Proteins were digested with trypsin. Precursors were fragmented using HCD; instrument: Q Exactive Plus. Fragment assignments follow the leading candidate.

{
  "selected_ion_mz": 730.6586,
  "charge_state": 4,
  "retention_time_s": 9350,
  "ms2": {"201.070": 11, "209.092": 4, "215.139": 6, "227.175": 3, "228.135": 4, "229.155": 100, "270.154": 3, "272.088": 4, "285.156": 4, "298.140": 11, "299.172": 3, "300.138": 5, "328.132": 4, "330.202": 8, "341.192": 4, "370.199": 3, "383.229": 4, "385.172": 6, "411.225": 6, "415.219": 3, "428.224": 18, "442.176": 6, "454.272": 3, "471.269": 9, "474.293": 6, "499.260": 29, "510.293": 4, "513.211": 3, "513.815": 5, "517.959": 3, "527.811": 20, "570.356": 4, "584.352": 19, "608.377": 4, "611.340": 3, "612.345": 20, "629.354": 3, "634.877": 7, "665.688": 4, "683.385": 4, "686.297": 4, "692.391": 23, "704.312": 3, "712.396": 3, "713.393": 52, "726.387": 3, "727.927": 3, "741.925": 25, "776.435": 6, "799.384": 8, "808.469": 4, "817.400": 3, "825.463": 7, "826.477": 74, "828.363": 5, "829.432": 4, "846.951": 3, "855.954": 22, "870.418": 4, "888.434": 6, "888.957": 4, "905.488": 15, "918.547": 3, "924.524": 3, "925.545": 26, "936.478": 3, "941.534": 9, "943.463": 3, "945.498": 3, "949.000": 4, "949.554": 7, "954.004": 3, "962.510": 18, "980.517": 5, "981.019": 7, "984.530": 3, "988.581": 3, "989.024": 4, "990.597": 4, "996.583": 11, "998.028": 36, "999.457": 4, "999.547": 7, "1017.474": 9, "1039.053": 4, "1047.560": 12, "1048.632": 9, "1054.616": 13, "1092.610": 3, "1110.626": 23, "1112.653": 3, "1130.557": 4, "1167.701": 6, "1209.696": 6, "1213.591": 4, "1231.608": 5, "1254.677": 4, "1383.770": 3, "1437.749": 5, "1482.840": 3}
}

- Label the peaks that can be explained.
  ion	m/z
y(2)	270.15
y(3)	341.19
y(4)	428.22
y(5)	499.26
y(6)	612.35
y(7)	713.39
y(8)	826.48
y(9)	925.55
y(10)	996.58
y(11)	1110.63
y(12)	1209.70
y(13)	1437.75
b(4)	474.29
b(9)	941.53
b(9)(2+)	471.27
b(10)	1054.62
b(10)(2+)	527.81
b(11)	1167.70
b(11)(2+)	584.35
b(12)(2+)	634.88
b(13)	1383.77
b(13)(2+)	692.39
b(14)	1482.84
b(14)(2+)	741.93
b(15)(2+)	855.95
b(16)(2+)	905.49
b(17)(2+)	962.51
b(18)(2+)	998.03
b(18)(3+)	665.69
b(19)(2+)	1047.56
y(8)-H2O	808.47
y(9)-H2O(2+)	454.27
y(11)-H2O	1092.61
b(13)-H2O(2+)	683.39
b(15)-H2O(2+)	846.95
b(17)-NH3(2+)	954.00
b(18)-H2O(2+)	989.02
b(19)-NH3(2+)	1039.05
int(LT)	215.14
int(LL)	227.18
int(VNA)	285.16
int(VC(nem)-CO)	300.14
int(VC(nem))	328.13
int(C(nem)VN)	442.18
int(C(nem)VNA)	513.21

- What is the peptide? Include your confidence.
  TK(+8)VHPALADLLTDVC(nem)VNAVLTIASADK(+8)
Confidence: high, 90%

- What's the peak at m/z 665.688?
  m/z 665.688 is identified as b(18)(3+), representing the first 18 residues (TKVHPALADLLTDVCVNA), charge 3+.